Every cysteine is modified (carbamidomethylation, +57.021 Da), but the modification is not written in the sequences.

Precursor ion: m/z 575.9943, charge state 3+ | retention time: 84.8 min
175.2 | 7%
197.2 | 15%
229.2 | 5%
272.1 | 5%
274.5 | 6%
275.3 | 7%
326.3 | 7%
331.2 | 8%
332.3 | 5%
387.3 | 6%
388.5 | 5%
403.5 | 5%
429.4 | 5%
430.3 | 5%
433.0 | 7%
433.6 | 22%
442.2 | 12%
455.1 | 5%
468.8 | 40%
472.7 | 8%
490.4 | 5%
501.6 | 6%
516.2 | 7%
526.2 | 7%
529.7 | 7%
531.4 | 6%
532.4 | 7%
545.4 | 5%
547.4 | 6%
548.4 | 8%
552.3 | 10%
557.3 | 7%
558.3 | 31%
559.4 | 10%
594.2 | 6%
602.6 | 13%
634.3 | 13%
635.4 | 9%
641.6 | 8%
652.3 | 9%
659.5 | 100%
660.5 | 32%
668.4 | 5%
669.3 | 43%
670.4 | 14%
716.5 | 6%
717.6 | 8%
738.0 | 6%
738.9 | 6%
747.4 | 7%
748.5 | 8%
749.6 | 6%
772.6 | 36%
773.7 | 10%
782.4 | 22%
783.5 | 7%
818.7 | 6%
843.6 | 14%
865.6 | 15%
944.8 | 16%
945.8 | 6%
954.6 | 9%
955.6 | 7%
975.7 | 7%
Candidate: no reliable match
Observed mass: 1724.961 Da

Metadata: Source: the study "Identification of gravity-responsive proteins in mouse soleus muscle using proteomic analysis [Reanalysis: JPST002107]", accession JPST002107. Material from Mus musculus was analysed. enzyme=trypsin. Instrument = LTQ Orbitrap Elite; fragmentation = CID. Expect fragment mass errors of up to 0.5 m/z.